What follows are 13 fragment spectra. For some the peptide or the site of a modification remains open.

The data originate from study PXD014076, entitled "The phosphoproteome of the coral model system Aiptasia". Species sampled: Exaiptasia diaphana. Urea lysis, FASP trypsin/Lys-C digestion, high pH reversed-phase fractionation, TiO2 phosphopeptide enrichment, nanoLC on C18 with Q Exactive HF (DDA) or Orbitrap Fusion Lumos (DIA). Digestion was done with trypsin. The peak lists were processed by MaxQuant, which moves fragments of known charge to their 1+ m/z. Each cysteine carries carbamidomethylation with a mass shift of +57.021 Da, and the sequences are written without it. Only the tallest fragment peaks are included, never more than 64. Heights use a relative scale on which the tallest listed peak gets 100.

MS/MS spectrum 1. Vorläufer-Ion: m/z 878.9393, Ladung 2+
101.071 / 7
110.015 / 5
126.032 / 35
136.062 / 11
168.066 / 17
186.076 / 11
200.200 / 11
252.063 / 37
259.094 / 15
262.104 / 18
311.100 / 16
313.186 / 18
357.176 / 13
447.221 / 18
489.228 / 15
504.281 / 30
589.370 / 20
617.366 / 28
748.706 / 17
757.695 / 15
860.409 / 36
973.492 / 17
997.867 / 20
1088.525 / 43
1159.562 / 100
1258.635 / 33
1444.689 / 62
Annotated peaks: y5 at 447.22, y9 at 860.41, y10 at 973.49, y11 at 1088.53, y12 at 1159.56, y13 at 1258.64, y15 at 1444.69, b3 at 313.19, internal DQL at 357.18, imm Q at 101.07
First choice: ALQGEVADLGDQLGEGGK (confidence 0.90)
PTMs: none

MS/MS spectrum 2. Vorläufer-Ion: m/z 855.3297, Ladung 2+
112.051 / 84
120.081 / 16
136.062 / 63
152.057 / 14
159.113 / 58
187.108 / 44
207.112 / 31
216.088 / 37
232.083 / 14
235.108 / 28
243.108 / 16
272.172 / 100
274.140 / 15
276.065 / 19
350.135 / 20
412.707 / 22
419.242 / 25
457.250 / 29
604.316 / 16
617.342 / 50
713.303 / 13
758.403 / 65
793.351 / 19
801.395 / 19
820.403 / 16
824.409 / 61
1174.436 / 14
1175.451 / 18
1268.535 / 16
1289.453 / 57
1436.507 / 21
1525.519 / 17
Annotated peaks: y2 at 272.17, y3 at 419.24, y5 at 617.34, y10 at 1289.45, b2 at 187.11, b3 at 274.14, y7-H3PO4 at 801.40, a2 at 159.11, internal SF-CO at 207.11, internal SF at 235.11, internal DC at 276.07, internal SFD at 350.14, imm F at 120.08
First choice: SVSFDDCDS[+79.9663]PTFPR (confidence 0.99)
PTMs: phosphorylation on S9

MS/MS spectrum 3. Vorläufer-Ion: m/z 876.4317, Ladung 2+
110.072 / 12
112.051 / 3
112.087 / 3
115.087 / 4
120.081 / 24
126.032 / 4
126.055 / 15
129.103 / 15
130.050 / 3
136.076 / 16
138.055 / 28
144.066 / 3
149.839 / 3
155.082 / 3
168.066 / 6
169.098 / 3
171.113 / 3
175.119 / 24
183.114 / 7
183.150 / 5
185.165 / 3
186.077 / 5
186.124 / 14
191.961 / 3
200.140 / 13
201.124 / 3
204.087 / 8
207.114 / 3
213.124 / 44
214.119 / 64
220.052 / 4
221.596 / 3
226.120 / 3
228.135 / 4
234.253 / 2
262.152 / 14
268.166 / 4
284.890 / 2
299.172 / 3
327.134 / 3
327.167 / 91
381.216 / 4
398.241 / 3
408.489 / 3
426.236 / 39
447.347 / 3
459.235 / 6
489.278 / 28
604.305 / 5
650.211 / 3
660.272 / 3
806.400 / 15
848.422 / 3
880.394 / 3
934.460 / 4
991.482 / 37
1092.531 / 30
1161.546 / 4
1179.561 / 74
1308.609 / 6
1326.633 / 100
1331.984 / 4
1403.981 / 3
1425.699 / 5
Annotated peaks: y1 at 175.12, y2 at 262.15, y4 at 489.28, y5 at 604.31, y7 at 806.40, y8 at 934.46, y9 at 991.48, y10 at 1092.53, y11 at 1179.56, y12 at 1326.63, y13 at 1425.70, b2 at 213.12, b3 at 327.17, b4 at 426.24, y11-H2O at 1161.55, y12-H2O at 1308.61, a3 at 299.17, a4 at 398.24, internal LS-H2O at 183.11, internal VN-CO at 186.12, internal NL-CO at 200.14, internal LS at 201.12, internal VN at 214.12, internal NL at 228.14, imm R-NH3 at 112.09, imm F at 120.08
First choice: [+42.0106]-AVNVFSTGQTTDNLSR (confidence 0.99)
PTMs: acetylation on the N-terminus

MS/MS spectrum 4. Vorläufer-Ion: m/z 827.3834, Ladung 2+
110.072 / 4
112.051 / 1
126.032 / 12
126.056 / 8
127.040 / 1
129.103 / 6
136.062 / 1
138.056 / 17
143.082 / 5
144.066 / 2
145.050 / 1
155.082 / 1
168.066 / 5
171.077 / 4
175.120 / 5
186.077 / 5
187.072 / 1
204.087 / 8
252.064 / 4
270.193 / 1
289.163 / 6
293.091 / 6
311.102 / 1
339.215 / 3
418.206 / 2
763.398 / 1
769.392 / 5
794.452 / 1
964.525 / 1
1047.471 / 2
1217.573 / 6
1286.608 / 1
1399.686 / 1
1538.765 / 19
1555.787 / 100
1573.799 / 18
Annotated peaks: y1 at 175.12, y2 at 289.16, y3 at 418.21, y9 at 1047.47, y11 at 1217.57, b2 at 270.19, y12-H3PO4 at 1286.61, y13-H3PO4 at 1399.69, b3-H3PO4 at 339.22, b8-H3PO4 at 794.45
First choice: RLS[+79.9663]GIGVENTEENR (confidence 0.90)
PTMs: phosphorylation on S3

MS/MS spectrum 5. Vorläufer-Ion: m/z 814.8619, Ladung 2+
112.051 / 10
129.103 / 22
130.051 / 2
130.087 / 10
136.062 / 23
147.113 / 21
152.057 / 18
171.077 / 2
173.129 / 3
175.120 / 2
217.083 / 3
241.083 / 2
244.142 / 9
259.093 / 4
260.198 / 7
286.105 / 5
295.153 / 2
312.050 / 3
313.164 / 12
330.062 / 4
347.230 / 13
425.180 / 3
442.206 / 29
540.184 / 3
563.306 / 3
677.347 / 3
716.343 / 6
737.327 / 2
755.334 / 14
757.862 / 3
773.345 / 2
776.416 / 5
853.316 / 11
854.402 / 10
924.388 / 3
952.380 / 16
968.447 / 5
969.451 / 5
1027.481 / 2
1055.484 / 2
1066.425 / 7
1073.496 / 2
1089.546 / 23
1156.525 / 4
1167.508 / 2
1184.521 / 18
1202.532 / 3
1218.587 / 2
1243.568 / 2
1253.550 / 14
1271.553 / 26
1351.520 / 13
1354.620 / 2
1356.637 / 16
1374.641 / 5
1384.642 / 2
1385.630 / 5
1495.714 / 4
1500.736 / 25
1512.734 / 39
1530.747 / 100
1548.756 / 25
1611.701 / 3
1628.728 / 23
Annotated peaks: y1 at 147.11, y2 at 260.20, y3 at 347.23, y5 at 563.31, y6 at 677.35, y7 at 776.42, y10 at 1089.55, y11 at 1218.59, b2 at 244.14, b4 at 540.18, b7 at 853.32, b8 at 952.38, b9 at 1066.43, y1-H2O at 129.10, y1-NH3 at 130.09, y13-H3PO4 at 1374.64, b3-H3PO4 at 313.16, b4-H3PO4 at 442.21, b7-H3PO4 at 755.33, b8-H3PO4 at 854.40, b9-H3PO4 at 968.45, b10-H3PO4 at 1055.48, b11-H3PO4 at 1184.52, b12-H3PO4 at 1271.55, b12-H2O at 1351.52, b13-H3PO4 at 1384.64, a8 at 924.39, precursor at 1628.73, internal SE at 217.08, b9-H3PO4 iso1 at 969.45
First choice: RSS[+79.9663]EPSEVNSESIK (confidence 0.90); alternatively RS[+79.9663]SEPSEVNSESIK (confidence 0.05)
The fragments leave the site open.
PTMs: phosphorylation on S3

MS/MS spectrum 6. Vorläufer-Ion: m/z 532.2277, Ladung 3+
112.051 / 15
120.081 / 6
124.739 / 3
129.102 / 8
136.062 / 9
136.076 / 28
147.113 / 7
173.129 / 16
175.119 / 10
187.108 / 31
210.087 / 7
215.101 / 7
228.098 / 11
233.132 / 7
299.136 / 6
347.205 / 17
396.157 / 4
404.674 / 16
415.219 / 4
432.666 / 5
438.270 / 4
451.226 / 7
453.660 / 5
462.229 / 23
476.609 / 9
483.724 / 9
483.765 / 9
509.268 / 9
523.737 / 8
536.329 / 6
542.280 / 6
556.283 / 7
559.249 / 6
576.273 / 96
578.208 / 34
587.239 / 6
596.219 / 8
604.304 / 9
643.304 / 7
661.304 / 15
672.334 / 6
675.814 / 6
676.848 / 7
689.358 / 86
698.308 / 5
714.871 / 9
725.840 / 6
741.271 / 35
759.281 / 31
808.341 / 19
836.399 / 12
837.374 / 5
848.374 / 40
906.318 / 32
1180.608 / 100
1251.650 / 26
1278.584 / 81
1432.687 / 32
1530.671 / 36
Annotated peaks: y1 at 175.12, y3 at 347.21, y4 at 462.23, y5 at 576.27, y6 at 689.36, y7 at 836.40, b5 at 596.22, b6 at 759.28, b7 at 906.32, b7(2+) at 453.66, y5-NH3 at 559.25, y6-NH3 at 672.33, b5-H2O at 578.21, b6-H3PO4 at 661.30, b6-H2O at 741.27, b7-H3PO4 at 808.34, b7-H3PO4(2+) at 404.67, imm Y at 136.08
First choice: RS[+79.9663]QGSYM[+15.9949]INDTAR (confidence 0.98)
PTMs: phosphorylation on S2 and oxidation on M7

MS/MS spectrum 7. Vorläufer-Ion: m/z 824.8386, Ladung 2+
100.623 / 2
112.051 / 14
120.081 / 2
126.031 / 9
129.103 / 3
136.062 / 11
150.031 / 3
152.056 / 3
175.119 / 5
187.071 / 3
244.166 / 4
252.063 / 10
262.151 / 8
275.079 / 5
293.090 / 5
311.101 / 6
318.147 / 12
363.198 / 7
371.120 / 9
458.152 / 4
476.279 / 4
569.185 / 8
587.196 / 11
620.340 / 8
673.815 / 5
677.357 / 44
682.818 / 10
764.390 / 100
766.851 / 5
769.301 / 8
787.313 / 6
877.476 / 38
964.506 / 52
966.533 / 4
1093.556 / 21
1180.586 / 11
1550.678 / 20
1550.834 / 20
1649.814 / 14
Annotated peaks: y1 at 175.12, y2 at 262.15, y3 at 363.20, y4 at 476.28, y6 at 620.34, y7 at 677.36, y8 at 764.39, y9 at 877.48, y10 at 964.51, y11 at 1093.56, y12 at 1180.59, b2 at 187.07, y14-H3PO4(2+) at 682.82, b4-H3PO4 at 371.12, b5-H3PO4 at 458.15, b6-H3PO4 at 587.20, b8-H3PO4 at 787.31
First choice: ADS[+79.9663]DSESLSGGSLTSR (confidence 0.95)
PTMs: phosphorylation on S3

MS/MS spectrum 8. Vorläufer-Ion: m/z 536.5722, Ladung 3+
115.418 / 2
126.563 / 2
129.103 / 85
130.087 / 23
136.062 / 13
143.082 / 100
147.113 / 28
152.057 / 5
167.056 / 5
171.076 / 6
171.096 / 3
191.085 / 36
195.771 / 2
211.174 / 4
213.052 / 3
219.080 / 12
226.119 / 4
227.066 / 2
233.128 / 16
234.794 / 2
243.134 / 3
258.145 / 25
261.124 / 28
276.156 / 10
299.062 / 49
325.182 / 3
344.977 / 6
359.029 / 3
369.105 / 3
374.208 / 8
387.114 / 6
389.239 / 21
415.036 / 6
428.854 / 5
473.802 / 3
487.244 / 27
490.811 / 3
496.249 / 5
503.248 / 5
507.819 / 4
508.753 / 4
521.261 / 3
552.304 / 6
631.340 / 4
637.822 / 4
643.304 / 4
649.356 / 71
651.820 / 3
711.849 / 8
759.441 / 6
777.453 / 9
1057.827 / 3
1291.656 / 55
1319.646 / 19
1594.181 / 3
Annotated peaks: y1 at 147.11, y2 at 276.16, y3 at 389.24, y4 at 552.30, y5 at 649.36, y5(2+) at 325.18, y6 at 777.45, b2 at 219.08, y1-H2O at 129.10, y1-NH3 at 130.09, y2-H2O at 258.15, y5-H2O at 631.34, y6-H2O at 759.44, y11-H3PO4 at 1291.66, y12-H3PO4(2+) at 711.85, a2 at 191.09, internal PY-CO at 233.13, internal LE at 243.13, internal PY at 261.12, internal PYL at 374.21, internal PYLE at 503.25
First choice: SMS[+79.9663]DSDKKPYLEK (confidence 0.75); alternatively SMSDS[+79.9663]DKKPYLEK (confidence 0.20)
The fragments leave the site open.

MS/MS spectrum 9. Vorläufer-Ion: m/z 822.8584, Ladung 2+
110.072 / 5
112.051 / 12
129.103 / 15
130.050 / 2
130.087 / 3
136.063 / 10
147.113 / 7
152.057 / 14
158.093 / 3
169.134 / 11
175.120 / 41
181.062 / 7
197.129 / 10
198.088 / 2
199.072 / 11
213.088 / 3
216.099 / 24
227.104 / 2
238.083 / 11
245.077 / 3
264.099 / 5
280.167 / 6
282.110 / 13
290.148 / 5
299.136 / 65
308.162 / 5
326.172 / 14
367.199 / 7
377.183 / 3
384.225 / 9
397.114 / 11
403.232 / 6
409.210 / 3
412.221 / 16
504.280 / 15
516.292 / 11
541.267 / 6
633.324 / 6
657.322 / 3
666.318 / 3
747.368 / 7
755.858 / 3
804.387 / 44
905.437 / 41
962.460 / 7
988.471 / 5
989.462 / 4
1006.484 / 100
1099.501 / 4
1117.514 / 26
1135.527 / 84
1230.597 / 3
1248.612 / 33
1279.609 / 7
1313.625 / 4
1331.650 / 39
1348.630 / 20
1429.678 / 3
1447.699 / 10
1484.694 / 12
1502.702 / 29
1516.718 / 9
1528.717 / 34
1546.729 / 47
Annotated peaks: y1 at 175.12, y2 at 290.15, y3 at 403.23, y4 at 504.28, y5 at 633.32, y6 at 747.37, y7 at 804.39, y8 at 905.44, y9 at 1006.48, y10 at 1135.53, y11 at 1248.61, b2 at 216.10, b3 at 397.11, y1-NH3 at 158.09, y9-H2O at 988.47, y9-NH3 at 989.46, y10-H2O at 1117.51, y11-H2O at 1230.60, y12-H3PO4 at 1331.65, b2-H2O at 198.09, b2-NH3 at 199.07, b3-H3PO4 at 299.14, b4-H3PO4 at 412.22, b5-H3PO4 at 541.27
First choice: SQT[+79.9663]LETTGNETLDR (confidence 0.99)
PTMs: phosphorylation on T3

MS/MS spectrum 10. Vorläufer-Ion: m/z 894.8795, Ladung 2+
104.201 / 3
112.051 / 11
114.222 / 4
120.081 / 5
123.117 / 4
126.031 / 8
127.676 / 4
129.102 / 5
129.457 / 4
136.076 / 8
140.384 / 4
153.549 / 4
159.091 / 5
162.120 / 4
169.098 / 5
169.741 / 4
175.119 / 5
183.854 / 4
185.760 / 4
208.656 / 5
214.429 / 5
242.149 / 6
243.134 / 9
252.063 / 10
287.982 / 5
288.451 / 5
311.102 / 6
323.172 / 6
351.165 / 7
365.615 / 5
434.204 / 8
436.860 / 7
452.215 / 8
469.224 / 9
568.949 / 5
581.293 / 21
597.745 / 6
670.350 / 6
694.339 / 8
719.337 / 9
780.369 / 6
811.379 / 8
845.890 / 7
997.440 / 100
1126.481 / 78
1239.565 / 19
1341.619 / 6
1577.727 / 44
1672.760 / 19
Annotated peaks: y1 at 175.12, y3 at 469.22, y6 at 811.38, y8 at 997.44, y9 at 1126.48, y10 at 1239.57, y12(2+) at 719.34, y14-H3PO4 at 1577.73, b4-H3PO4 at 351.17, b5-H3PO4 at 452.22, b7-H3PO4 at 694.34, precursor-H3PO4(2+) at 845.89, internal LE at 243.13, imm Y at 136.08
First choice: [+42.0106]-AAS[+79.9663]PTLEGENEVYMR (confidence 0.98)
PTMs: acetylation on the N-terminus and phosphorylation on S3

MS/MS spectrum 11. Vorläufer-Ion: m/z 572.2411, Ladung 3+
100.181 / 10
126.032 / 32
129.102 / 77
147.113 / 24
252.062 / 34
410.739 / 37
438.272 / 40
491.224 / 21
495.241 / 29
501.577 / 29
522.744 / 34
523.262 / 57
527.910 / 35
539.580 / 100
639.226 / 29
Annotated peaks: y1 at 147.11, y4 at 438.27, y7(2+) at 410.74, b10(2+) at 639.23, y1-H2O at 129.10, precursor-H3PO4(3+) at 539.58
First choice: KES[+79.9663]ESSS[+79.9663]PERPPPK (confidence 0.15); alternatively KESES[+79.9663]SS[+79.9663]PERPPPK (confidence 0.15); alternatively KESESS[+79.9663]S[+79.9663]PERPPPK (confidence 0.10); alternatively KES[+79.9663]ES[+79.9663]SSPERPPPK (confidence 0.05)
The fragments leave the site open.

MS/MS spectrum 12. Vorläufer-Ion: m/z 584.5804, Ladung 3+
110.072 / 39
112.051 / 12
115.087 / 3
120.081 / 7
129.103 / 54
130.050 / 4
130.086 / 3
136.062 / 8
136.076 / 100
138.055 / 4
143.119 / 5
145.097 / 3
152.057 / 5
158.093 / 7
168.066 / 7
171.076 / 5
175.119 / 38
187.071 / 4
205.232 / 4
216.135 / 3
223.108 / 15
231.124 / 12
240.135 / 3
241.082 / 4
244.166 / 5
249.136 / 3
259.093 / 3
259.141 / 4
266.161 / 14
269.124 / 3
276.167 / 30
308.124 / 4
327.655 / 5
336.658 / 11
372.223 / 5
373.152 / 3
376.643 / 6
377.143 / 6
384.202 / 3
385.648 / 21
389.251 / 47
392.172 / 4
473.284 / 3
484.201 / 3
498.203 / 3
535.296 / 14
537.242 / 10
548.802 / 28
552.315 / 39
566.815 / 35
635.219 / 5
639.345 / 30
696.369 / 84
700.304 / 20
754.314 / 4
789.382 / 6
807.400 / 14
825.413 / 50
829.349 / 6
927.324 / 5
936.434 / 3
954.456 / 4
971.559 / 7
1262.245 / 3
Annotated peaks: y1 at 175.12, y2 at 276.17, y3 at 389.25, y4 at 552.32, y5 at 639.35, y6 at 696.37, y7 at 825.41, y8 at 954.46, b2 at 266.16, b5 at 635.22, b7 at 927.32, y1-NH3 at 158.09, y2-NH3 at 259.14, y3-NH3 at 372.22, y7-H2O at 807.40, b2-NH3 at 249.14, b5-H3PO4 at 537.24, b5-H3PO4(2+) at 269.12, b6-H3PO4 at 700.30, b7-H3PO4 at 829.35, internal EG at 187.07, internal EE-H2O at 241.08, internal EE at 259.09, internal GSY at 308.12, imm H at 110.07, imm Y at 136.08
First choice: KHS[+79.9663]DSYEEGSYLTR (confidence 0.65); alternatively KHSDS[+79.9663]YEEGSYLTR (confidence 0.35)
The fragments leave the site open.

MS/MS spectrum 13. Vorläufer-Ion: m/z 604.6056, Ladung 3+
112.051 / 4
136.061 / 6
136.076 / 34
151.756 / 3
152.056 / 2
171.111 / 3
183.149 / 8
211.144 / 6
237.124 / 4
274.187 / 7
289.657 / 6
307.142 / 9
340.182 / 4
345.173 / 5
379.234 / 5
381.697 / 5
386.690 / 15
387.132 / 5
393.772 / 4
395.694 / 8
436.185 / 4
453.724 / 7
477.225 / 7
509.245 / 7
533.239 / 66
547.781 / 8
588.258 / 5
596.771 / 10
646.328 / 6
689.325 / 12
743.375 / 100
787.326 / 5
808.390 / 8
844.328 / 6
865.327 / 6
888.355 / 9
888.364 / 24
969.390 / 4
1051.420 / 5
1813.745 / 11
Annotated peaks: y2 at 307.14, y3 at 436.19, y4 at 533.24, y5 at 646.33, y6 at 743.38, y7(2+) at 453.72, b5-H3PO4 at 509.25, b8-H3PO4 at 808.39, b8-H2O at 888.36, b9-H2O at 1051.42, internal PL-CO at 183.15, internal PL at 211.14, internal PEC at 387.13, imm Y at 136.08
First choice: DRAPS[+79.9663]PTTYPLPECK (confidence 0.95)
PTMs: phosphorylation on S5